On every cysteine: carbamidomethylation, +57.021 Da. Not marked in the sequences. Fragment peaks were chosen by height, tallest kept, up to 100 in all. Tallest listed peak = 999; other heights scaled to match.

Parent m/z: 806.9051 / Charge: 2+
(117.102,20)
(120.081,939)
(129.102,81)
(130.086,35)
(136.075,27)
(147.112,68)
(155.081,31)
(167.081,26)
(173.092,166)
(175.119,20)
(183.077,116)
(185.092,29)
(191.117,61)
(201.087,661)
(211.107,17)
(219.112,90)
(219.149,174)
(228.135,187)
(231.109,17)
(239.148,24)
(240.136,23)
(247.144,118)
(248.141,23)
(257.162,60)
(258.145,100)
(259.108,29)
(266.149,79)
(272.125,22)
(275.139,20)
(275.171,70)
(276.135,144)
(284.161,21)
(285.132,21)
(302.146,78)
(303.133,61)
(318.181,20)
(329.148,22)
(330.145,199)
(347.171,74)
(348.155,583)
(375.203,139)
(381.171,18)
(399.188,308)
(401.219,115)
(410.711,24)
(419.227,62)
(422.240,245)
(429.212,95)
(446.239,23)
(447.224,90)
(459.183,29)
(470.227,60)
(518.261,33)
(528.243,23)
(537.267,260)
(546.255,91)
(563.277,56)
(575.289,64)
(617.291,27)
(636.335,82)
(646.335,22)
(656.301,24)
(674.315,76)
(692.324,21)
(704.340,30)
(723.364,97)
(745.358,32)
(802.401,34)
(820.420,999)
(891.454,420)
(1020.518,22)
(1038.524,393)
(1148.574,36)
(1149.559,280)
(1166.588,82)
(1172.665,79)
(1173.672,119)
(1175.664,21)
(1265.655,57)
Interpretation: EAFVQFAPSVDFQK
Assignment confidence: 0.99
Mods: none
Molecular formula: C76H109N17O22
Calculated monoisotopic mass: 1611.7933 Da
Error: +1.4 ppm
Protein match: Uncharacterized protein (DPMN_117771, A0A9D4JPL9)
Species: Dreissena polymorpha
Precursor neutral mass: 1611.796 Da
Stretches of unproven order: E1-A2
Assigned peaks:
mz,ion
147.112,y1
275.171,y2
422.240,y3
537.267,y4
636.335,y5
723.364,y6
820.420,y7
410.711,y7++
891.454,y8
446.239,y8++
1038.524,y9
1166.588,y10
1265.655,y11
201.087,b2
348.155,b3
447.224,b4
575.289,b5
129.102,y1-H2O
130.086,y1-NH3
257.162,y2-H2O
258.145,y2-NH3
802.401,y7-H2O
1020.518,y9-H2O
1148.574,y10-H2O
1149.559,y10-NH3
183.077,b2-H2O
330.145,b3-H2O
429.212,b4-H2O
704.340,b6-H2O
173.092,a2
419.227,a4
167.081,PS-H2O internal
185.092,PS internal
191.117,AF-CO internal
219.112,AF internal
219.149,FV-CO internal
228.135,VQ internal
247.144,FV internal
248.141,QF-CO internal
266.149,PSV-H2O internal
276.135,QF internal
284.161,PSV internal
318.181,AFV internal
347.171,QFA internal
375.203,FVQ internal
399.188,PSVD internal
546.255,PSVDF internal
674.315,PSVDFQ internal
120.081,imm F

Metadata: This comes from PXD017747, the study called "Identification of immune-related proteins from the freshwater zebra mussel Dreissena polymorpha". Taxonomy: Dreissena polymorpha. The digestion used trypsin. The instrument used was Q Exactive HF.